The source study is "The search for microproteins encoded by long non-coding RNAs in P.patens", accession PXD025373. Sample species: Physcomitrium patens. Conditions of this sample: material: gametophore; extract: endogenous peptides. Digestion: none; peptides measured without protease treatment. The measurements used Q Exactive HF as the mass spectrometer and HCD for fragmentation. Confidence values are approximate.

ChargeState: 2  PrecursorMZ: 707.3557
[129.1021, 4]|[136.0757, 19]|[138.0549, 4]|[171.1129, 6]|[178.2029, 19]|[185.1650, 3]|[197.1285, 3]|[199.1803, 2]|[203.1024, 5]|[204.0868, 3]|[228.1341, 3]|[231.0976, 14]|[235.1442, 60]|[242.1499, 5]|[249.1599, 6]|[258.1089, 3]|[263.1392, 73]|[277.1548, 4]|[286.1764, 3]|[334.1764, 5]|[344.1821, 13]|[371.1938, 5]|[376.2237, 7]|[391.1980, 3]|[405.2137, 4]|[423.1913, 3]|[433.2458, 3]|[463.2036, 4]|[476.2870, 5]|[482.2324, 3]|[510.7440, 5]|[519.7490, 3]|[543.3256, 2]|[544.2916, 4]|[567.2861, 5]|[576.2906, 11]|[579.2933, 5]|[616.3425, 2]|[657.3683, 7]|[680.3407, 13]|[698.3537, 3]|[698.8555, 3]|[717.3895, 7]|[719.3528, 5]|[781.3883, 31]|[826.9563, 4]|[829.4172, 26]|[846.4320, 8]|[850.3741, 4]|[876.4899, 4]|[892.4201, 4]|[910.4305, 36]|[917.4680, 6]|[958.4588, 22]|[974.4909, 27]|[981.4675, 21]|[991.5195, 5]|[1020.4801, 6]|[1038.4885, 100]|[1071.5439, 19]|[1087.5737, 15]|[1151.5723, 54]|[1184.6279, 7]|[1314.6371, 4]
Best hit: VYLGAETTRSM[+15.9949]GL, probability 99%
Modified residues: oxidation on M11
Chemical formula: C60H100N16O21S
Calculated monoisotopic mass: 1412.6970 Da
Precursor error: -0.1 ppm
Intensity explained: 79%
Bonds covered: 9 of 12
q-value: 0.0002
From protein: Photosystem I iron-sulfur center (psaC, Q6YXQ2)
Position in protein: 67-79
Neutral mass: 1412.697 Da
Ion assignments: y10 = 1038.4885, b2 = 263.1392, a2 = 235.1442, y11 = 1151.5723, y8 = 910.4305, y7 = 781.3883, b9-NH3 = 974.4909, y9 = 981.4675, imm Y = 136.0757, y11-CH4SO = 1087.5737, internal ET = 231.0976, y6 = 680.3407, y11++ = 576.2906, y8-CH4SO = 846.4320, y7-CH4SO = 717.3895, b3 = 376.2237, internal YL-CO = 249.1599, y2-H2O = 171.1129, y9-CH4SO = 917.4680, y10-H2O = 1020.4801, y5 = 579.2933, y10-H2O++ = 510.7440, y11-H2O++ = 567.2861, internal TT = 203.1024, b9 = 991.5195, internal LGAE = 371.1938, internal LGA = 242.1499, internal YLG = 334.1764, y12 = 1314.6371, y8-H2O = 892.4201, internal YL = 277.1548, y11-CH4SO++ = 544.2916, internal YLGA = 405.2137, precursor-H2O++ isotope = 698.8555, internal GAE = 258.1089, b4 = 433.2458, y7++ = 391.1980, y4 = 423.1913, y9-H2O++ = 482.2324, y10++ = 519.7490, precursor-H2O++ = 698.3537, y6-CH4SO = 616.3425